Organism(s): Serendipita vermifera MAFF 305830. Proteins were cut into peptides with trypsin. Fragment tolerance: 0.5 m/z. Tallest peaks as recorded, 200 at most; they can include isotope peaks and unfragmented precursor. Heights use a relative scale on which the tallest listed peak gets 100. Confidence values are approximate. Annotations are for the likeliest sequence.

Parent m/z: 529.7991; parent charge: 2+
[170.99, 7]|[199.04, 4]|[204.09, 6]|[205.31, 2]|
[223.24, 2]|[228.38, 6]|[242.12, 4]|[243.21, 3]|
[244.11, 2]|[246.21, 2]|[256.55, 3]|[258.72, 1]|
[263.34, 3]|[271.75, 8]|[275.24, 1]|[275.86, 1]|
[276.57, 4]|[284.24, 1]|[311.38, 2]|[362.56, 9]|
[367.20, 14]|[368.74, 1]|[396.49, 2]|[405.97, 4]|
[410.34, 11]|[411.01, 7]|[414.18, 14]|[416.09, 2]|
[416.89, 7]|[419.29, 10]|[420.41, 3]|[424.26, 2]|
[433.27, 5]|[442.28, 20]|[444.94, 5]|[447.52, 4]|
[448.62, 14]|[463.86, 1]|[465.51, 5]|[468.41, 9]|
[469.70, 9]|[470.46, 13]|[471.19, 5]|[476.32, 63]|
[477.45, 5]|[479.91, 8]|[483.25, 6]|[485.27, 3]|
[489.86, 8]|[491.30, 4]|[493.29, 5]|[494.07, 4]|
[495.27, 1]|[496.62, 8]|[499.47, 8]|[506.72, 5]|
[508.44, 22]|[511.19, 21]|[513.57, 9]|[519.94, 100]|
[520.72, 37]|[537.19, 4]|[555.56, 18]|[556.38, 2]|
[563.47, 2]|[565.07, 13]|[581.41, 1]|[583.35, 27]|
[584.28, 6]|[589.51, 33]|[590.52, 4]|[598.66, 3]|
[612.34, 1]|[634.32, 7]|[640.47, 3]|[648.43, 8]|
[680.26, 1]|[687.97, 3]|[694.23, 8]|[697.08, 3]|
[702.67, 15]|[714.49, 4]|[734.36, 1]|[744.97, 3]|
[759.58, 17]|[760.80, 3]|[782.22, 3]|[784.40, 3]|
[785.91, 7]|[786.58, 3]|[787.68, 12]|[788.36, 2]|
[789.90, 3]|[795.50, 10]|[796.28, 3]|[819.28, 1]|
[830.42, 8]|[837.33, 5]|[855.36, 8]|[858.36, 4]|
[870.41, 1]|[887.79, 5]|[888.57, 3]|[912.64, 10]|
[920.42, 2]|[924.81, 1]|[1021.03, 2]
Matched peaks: [(362.56, "y4"), (419.29, "y5"), (420.41, "y5+i"), (442.28, "a5"), (470.46, "b5"), (476.32, "y6"), (477.45, "y6+i"), (583.35, "b6"), (584.28, "b6+i"), (589.51, "y7"), (590.52, "y7+i"), (640.47, "b7"), (702.67, "y8"), (759.58, "y9"), (855.36, "b10"), (912.64, "b11")]
Rank 1: GIEGLLGGSAGK
Estimated confidence: high, 99%
Not ruled out: none
Mods: none | Formula: C45H79N13O16 | Precursor error: +6.5 ppm | Species: Serendipita vermifera | Measured neutral mass: 1057.584 Da | Residues whose order the peaks leave open: G1-E3, S9-A10